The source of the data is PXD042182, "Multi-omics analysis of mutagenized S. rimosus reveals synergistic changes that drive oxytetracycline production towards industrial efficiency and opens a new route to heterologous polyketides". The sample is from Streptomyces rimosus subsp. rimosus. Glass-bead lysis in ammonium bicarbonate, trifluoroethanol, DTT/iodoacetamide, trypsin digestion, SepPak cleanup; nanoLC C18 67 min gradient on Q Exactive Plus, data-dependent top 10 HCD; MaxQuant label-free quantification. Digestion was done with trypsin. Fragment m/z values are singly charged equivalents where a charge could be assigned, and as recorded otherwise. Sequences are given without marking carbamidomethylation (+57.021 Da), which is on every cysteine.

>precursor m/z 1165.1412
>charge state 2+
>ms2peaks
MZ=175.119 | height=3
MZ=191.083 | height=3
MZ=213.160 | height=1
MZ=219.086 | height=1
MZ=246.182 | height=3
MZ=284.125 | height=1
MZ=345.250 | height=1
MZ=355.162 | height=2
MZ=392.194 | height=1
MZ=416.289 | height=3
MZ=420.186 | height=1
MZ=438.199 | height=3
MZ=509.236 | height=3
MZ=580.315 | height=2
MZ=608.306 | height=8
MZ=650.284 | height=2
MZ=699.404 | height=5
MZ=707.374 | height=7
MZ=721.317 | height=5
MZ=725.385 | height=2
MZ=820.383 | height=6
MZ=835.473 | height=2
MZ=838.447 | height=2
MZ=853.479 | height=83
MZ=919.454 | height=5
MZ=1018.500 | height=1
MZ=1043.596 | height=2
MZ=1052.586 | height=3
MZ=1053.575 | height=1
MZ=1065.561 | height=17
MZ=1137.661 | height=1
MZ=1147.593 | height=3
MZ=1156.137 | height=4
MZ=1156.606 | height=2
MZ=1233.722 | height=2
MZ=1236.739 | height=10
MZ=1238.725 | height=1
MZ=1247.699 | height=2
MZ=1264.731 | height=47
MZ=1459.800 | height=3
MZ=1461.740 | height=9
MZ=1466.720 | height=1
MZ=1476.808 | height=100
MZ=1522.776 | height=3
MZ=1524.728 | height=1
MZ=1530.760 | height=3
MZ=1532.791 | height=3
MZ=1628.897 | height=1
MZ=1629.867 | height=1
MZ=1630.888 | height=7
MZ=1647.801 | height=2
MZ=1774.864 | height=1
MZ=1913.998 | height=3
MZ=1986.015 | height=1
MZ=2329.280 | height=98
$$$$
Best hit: NEPVRLETILVPDPGPGEAVVK
Confidence: strong
Formula: C104H173N27O33
Monoisotopic mass: 2328.2689 Da
Matched intensity: 83%
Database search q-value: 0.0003
From protein: S-(Hydroxymethyl)mycothiol dehydrogenase (SRIMR7_27450, A0ABY3Z6Y7)
Position in protein: 14-35
Species: Streptomyces rimosus
Observed mass: 2328.268 Da
Residues the ladder does not order: N1-E2, P3-E7, T8-I9, L10-V11, P12-D13, P14-G15, P16-E18, V21-K22
Peak labels:
internal LV 213.16
y2 246.18
internal PGE 284.13
y3 345.25
internal PGEA 355.16
y4 416.29
internal PGPGE 438.20
internal PGPGEA 509.24
y7 699.40
y9-H2O 835.47
b7 838.45
y9 853.48
y20^2+ 1043.60
b9 1052.59
y11 1065.56
y12-NH3 1147.59
prec-H2O^2+ 1156.14
a11 1236.74
b11-NH3 1247.70
b11 1264.73
b13 1476.81
b15 1630.89
b18 1914.00
prec 2329.28